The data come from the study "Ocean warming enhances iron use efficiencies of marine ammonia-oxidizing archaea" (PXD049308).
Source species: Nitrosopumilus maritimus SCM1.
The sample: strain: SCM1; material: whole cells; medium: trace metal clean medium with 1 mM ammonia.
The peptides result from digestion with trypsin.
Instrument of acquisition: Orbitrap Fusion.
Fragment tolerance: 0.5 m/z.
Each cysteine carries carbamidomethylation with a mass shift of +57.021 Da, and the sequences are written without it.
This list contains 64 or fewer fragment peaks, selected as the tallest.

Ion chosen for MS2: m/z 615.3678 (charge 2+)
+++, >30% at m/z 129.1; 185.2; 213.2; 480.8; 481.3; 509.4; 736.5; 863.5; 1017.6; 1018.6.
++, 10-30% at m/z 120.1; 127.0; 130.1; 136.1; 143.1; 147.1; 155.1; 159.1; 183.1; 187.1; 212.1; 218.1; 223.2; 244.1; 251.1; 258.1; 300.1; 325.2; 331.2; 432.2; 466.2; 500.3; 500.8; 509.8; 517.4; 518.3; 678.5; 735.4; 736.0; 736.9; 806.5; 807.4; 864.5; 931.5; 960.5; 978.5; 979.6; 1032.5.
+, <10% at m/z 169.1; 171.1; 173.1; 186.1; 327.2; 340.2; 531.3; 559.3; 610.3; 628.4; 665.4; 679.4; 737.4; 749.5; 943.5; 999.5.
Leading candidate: IVGPGGAFVTLAK
Match probability: 0.99
Modified residues: none
Precursor error: +2.5 ppm
Species: Nitrosopumilus maritimus
Peak identities: 120.1 immonium F; 129.1 y1-H2O; 147.1 y1; 185.2 a2; 213.2 b2; 218.1 y2; 331.2 y3; 432.2 y4 or y9 2+; 480.8 y10 2+; 481.3 b6; 509.4 y11 2+; 531.3 y5; 678.5 y6; 679.4 y6 13C; 749.5 y7; 806.5 y8; 807.4 y8 13C; 863.5 y9; 864.5 y9 13C; 943.5 y10-NH3; 960.5 y10; 1017.6 y11; 1018.6 y11 13C